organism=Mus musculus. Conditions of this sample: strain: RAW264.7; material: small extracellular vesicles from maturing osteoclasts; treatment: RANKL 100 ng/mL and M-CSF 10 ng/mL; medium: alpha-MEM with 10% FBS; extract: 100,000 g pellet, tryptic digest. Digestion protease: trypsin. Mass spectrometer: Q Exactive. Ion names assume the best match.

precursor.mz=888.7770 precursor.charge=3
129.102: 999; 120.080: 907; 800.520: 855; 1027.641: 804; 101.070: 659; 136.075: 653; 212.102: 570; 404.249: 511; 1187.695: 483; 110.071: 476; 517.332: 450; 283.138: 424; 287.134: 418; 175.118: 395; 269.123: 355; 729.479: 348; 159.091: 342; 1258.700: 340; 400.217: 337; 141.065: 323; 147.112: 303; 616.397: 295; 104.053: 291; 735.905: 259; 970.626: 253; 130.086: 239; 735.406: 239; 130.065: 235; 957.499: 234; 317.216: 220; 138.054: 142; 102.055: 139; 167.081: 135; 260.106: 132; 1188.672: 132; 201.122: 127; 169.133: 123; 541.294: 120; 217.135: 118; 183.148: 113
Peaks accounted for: y1 147.112 | y3 317.216 | y4 404.249 | y5 517.332 | y6 616.397 | y7 729.479 | y8 800.520 | y10 970.626 | y11 1027.641 | y13 1258.700 | y15(2+) 735.406 | b3 287.134 | b4 400.217 | y1-H2O 129.102 | y1-NH3 130.086 | b2-H2O 141.065 | b3-H2O 269.123 | int LS 201.122 | int PN 212.102 | int PNA 283.138 | immonium Q 101.070 | immonium M 104.053 | y15(2+) isotope 735.905
Peptide call: GTQLMNGTSMSSPNAC[+57.0215]GGIALVLSGLK
ID confidence: 0.99
Close rivals: none in contention
PTMs: carbamidomethylation on C16
Theoretical neutral mass: 2663.3081 Da
Error: +0.4 ppm
Source protein: Tripeptidyl-peptidase 2 (Tpp2, Q64514)
Location: 441-467
Species: Mus musculus
Order taken from the database: G1-Q3, M5-S12, P13-N14, A15-C16, G18-I19, G25-L26